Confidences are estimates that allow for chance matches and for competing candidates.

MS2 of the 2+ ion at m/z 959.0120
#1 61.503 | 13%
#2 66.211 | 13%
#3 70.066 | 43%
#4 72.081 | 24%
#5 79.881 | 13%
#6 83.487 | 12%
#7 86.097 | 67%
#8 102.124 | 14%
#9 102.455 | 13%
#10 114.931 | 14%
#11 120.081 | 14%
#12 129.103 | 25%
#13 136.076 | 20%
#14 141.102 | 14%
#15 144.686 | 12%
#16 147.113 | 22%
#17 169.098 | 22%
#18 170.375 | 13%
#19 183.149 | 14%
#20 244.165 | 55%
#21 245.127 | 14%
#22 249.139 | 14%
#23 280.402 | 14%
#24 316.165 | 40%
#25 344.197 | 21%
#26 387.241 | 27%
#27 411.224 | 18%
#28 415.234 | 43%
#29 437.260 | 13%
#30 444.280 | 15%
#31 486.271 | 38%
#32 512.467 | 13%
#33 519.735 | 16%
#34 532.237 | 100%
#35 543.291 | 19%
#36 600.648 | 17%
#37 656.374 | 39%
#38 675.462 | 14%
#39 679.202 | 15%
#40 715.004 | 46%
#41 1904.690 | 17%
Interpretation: APFVAGIASYPGNIDSLPK [very strong]
Modified residues: none
Chemical formula: C89H137N21O26
Precursor mass error: +2.7 ppm
Share of listed intensity explained: 57%
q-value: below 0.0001
Protein: Defective in cullin neddylation protein (CNAG_07418, J9VQ44)
Protein positions: 115-133
Organism: Cryptococcus neoformans
Fragment annotation:
70.066: P immonium
72.081: V immonium
86.097: L/I immonium
120.081: F immonium
129.103: y1-H2O
136.076: Y immonium
141.102: a2
147.113: y1
169.098: b2
244.165: y2
245.127: int(PF)
316.165: b3
344.197: int(PFV)
387.241: a4
415.234: b4
444.280: y4
486.271: b5
543.291: b6
656.374: b7

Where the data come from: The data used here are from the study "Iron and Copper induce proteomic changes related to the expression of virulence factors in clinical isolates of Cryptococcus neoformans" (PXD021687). Sample origin: Cryptococcus neoformans VNI. Sample conditions: strain: clinical isolate 2807 (VNI); material: cytoplasmic protein extract of yeast cells; medium: minimal medium. Peptides were generated by digestion with trypsin. Tandem mass spectra were obtained on Q Exactive HF.